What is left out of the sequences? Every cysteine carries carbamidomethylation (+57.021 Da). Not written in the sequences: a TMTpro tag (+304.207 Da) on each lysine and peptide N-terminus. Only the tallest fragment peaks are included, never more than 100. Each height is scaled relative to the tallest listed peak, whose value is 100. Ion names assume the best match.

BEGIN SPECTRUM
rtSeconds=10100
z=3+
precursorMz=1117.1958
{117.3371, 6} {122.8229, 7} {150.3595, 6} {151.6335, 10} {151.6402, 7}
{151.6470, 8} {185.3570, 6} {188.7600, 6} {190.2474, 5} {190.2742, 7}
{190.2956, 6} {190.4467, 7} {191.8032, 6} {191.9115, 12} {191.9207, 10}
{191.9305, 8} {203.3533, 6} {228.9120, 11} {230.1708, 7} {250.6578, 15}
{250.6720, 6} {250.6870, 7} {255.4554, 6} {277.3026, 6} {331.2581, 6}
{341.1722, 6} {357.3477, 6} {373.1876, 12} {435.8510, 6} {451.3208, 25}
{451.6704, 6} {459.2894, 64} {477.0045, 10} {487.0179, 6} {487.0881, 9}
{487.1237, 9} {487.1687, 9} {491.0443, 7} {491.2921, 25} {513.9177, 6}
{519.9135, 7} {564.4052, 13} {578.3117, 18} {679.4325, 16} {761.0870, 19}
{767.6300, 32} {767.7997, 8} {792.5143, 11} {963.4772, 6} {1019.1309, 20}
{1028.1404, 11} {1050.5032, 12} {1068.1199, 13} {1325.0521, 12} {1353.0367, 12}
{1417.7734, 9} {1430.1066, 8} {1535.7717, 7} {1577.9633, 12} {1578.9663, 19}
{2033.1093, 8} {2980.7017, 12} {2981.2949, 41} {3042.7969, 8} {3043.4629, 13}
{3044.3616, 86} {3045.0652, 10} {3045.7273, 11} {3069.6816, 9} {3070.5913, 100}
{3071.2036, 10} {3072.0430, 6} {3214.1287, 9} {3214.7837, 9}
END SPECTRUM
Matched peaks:
451.3208,y1
564.4052,y2
679.4325,y3
792.5143,y4
578.3117,b3
963.4772,b8
1050.5032,b9
1535.7717,b13
Putative peptide: EGSPGSGSSPFQLMAS(ph)S(ph)EEDIIDLK
Match probability: 0.85
Lower-ranked matches: none
Elemental formula: C125[13C]14H225N29[15N]4O55P2S
Calculated mass: 3348.5371 Da
Error: +8.5 ppm
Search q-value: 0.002
Species: Mus musculus
Observed mass: 3348.566 Da
Residues the ladder does not order: E1-S3, P4-S8, P10-L13, M14-I21

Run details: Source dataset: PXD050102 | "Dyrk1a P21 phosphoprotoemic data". The sample was obtained from Mus musculus. The study characterises knock-in mice carrying a human autism-linked Dyrk1a frameshift mutation (I48K) and tests whether early chronic lithium treatment rescues their phenotypes. Whole-brain phospho-proteomes were compared between wild-type and mutant mice, vehicle- or lithium-treated, at postnatal day 21. Only two fraction runs are deposited, so each run likely holds several conditions. The sample: material: whole brain; time: postnatal day 21; extract: phosphopeptide immunoaffinity enrichment. Protein digestion was performed with trypsin. MS instrument: Orbitrap Fusion | fragmentation: HCD.